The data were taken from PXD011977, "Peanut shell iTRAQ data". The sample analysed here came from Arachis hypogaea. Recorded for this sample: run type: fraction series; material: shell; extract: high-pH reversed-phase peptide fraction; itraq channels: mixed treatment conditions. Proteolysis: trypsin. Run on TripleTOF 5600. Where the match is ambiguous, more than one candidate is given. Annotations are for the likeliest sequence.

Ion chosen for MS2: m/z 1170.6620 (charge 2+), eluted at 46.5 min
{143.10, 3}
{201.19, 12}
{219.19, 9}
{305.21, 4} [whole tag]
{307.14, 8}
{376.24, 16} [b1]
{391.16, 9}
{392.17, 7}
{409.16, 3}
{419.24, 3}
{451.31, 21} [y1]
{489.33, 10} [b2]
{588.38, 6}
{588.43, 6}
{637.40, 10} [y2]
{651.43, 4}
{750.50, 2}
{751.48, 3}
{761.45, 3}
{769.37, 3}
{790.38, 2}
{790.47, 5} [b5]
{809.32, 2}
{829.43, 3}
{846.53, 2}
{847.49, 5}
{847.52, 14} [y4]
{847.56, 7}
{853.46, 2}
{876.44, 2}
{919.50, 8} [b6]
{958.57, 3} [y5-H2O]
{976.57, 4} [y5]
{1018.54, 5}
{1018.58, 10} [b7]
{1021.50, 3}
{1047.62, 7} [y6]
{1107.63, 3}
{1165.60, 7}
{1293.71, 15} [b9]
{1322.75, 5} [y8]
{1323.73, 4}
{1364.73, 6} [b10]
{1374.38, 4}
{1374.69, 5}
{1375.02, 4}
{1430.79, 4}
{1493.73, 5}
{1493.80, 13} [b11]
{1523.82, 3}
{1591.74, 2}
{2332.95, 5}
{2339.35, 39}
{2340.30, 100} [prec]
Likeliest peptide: [iTRAQ8plex]-ALVSDEVFQAEPIWK[iTRAQ8plex]
Confidence: near certain
Other contenders: n/a
Modifications: an iTRAQ 8-plex tag on the N-terminus and an iTRAQ 8-plex tag on K15 | Monoisotopic mass: 2339.2987 Da | Error: +4.6 ppm | Bonds covered: 10 of 14 | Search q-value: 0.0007 | Residues the ladder does not order: V3-D5, F8-Q9, P12-I13